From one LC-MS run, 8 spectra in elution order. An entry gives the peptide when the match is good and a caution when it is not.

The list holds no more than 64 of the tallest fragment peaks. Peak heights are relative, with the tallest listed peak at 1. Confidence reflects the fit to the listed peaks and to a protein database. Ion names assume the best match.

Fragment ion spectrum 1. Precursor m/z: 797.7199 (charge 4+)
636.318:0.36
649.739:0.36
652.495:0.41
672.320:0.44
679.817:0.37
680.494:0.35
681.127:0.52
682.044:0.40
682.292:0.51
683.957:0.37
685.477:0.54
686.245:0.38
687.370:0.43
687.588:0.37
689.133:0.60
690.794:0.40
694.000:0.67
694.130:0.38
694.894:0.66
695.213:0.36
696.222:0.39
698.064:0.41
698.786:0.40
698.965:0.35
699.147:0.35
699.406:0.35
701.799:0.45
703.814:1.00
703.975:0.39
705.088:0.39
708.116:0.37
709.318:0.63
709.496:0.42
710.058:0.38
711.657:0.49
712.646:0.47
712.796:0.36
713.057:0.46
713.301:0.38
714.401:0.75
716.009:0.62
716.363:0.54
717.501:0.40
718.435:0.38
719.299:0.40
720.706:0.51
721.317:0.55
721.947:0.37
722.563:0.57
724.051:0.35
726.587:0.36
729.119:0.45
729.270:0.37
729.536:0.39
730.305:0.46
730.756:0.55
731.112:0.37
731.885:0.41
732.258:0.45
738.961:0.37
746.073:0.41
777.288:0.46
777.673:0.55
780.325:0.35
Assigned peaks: no assignments
Possible identities: unidentified

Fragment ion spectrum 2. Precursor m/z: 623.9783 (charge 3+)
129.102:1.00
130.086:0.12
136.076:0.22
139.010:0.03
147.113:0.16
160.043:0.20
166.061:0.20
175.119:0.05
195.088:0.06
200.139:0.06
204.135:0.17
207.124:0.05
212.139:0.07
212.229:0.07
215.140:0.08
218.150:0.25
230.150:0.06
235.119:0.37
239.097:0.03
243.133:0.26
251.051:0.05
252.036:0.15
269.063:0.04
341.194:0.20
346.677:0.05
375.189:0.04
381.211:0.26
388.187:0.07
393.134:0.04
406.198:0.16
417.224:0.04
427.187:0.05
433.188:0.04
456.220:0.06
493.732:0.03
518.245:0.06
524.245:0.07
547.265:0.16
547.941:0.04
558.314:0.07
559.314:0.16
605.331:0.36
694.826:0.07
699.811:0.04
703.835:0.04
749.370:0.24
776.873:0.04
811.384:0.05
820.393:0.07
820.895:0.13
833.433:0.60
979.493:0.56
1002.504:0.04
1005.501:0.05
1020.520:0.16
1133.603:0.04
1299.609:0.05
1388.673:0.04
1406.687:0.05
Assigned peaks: no assignments
Possible identities: no peptide assigned

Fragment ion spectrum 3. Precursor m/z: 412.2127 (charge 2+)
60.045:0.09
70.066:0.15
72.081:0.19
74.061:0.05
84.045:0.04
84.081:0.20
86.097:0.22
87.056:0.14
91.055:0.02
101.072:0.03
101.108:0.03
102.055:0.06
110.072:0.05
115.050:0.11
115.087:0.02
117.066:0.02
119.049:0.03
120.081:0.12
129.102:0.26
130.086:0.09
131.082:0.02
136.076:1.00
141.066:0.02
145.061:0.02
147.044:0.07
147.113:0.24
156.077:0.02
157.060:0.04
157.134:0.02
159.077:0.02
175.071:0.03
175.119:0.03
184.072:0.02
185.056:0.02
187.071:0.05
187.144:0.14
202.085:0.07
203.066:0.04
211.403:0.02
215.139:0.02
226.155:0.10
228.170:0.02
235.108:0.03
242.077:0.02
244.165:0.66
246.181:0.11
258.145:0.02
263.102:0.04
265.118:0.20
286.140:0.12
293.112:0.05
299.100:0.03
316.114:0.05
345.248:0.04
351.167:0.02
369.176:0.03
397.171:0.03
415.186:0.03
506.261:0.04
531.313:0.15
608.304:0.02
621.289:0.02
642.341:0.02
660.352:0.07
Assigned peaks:
72.08	imm V
84.05	imm E-H2O
84.08	imm K-NH3
101.11	imm K
102.06	imm E
129.10	y1-H2O
130.09	y1-NH3
136.08	imm Y
147.11	y1
228.17	y2-H2O
246.18	y2
265.12	a2
286.14	int GEV
293.11	b2
316.11	int EGE
345.25	y3
531.31	y5
642.34	y6-H2O
660.35	y6
Possible identities: {"YEGEVVK": 0.85}
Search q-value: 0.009

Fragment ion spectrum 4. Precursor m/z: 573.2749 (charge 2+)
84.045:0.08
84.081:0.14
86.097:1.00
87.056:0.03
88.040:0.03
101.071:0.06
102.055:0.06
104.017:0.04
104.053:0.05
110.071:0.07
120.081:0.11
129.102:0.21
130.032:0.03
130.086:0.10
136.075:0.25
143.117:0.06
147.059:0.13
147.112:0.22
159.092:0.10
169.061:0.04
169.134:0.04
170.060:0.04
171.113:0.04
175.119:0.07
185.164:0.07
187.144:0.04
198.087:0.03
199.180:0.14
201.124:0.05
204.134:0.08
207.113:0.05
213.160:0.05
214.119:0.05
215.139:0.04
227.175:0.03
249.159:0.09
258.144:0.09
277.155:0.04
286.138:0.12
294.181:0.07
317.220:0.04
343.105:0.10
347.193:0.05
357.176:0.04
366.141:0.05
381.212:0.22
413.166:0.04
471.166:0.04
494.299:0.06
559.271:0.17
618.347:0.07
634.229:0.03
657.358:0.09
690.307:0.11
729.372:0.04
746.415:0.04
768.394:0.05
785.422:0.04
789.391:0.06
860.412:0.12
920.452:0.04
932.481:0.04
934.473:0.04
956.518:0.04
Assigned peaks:
84.05	imm E-H2O
84.08	imm K-NH3
86.10	imm L/I
88.04	a1
102.06	imm E
104.05	imm M
129.10	y1-H2O
130.09	y1-NH3
147.11	y1
258.14	a3
286.14	b3
347.19	y3
357.18	b4
413.17	int PDAE
559.27	y5
690.31	y6
789.39	y7
860.41	y8
Possible identities: {"DGIAVMPDAEK": 0.80}

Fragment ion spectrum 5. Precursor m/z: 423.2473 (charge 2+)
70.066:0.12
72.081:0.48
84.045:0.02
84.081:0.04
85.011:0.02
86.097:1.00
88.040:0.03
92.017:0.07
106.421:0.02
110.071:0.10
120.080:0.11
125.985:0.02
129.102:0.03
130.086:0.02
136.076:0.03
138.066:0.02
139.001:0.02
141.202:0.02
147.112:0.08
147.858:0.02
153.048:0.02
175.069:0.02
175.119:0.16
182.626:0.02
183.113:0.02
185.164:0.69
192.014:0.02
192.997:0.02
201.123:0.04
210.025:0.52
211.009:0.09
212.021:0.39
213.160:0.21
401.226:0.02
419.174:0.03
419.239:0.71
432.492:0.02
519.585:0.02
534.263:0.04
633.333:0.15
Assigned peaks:
70.07	imm P
72.08	imm V
86.10	imm L/I
88.04	imm D
120.08	imm F
175.12	y1
185.16	a2
213.16	b2
401.23	y3-H2O
419.24	y3
534.26	y4
633.33	y5
Possible identities: {"VIVDPFR": 0.50}

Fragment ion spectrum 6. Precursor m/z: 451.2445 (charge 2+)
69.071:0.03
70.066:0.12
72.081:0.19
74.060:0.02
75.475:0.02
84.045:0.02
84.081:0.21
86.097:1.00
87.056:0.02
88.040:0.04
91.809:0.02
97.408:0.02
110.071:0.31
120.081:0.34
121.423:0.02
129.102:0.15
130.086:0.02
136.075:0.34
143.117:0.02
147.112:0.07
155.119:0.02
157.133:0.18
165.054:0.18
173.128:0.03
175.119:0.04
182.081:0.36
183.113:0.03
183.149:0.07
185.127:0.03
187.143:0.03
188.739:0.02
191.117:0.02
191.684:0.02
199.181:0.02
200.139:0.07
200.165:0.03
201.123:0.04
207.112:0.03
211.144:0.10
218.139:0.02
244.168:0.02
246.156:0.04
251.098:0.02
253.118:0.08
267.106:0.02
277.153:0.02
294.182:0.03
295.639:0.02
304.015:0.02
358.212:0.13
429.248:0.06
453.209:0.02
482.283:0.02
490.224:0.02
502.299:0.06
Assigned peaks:
70.07	imm P
84.08	imm K-NH3
86.10	imm L/I
120.08	imm F
136.08	imm Y
182.08	y1
183.15	int PI-CO
211.14	int PI
253.12	y2
358.21	int PIF
429.25	int PIFA
502.30	b4
Possible identities: {"KYPIFAY": 0.30}

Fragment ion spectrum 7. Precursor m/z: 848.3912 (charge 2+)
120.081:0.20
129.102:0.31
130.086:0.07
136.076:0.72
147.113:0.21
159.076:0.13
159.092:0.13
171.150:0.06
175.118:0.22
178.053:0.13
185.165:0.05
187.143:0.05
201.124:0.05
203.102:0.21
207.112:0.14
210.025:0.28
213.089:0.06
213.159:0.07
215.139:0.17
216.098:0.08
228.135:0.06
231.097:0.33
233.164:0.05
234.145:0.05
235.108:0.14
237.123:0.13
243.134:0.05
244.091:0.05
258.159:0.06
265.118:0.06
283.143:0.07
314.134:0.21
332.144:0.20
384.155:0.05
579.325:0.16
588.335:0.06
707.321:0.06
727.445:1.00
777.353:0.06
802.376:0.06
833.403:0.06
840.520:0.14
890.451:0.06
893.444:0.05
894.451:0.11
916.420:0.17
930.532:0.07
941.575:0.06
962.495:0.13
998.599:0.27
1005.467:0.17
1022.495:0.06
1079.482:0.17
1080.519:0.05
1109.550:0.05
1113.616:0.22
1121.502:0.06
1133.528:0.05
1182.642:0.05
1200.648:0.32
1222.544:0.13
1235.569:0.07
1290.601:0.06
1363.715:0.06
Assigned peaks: no assignments
Possible identities: no reliable match

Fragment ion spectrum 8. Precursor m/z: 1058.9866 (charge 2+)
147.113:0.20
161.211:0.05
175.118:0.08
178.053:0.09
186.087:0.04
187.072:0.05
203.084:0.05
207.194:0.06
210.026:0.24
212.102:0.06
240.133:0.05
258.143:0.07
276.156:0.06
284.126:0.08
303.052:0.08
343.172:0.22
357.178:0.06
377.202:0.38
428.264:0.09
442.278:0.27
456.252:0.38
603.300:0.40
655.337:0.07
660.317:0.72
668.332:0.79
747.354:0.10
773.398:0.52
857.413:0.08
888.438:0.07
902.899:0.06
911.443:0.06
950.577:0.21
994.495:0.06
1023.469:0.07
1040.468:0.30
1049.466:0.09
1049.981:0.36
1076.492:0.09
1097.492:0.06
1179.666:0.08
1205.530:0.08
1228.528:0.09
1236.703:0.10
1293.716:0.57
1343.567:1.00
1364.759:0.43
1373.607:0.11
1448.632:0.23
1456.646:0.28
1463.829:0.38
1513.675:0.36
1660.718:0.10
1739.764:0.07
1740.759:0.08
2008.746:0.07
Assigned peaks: no assignments
Possible identities: no reliable match
Part of the spectrum fits: AAVQEGVVAGGGTAPINAIPAVR (2+, m/z 1059.59): y1 175.12, y4 442.28, b7 655.34, y9 950.58, y13 1236.70, y15 1364.76, y16 1463.83

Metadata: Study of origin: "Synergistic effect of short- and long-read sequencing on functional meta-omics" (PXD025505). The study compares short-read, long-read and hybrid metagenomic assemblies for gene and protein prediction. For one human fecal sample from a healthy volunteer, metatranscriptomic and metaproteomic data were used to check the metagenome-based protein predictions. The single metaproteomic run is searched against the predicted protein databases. Sample conditions: organism: human gut metagenome; material: feces; clinical group: healthy; extract: protein fraction from sequential DNA/RNA/protein extraction, in-gel tryptic digest. Enzymatic digestion was performed using trypsin. The measurements were made on Q Exactive HF.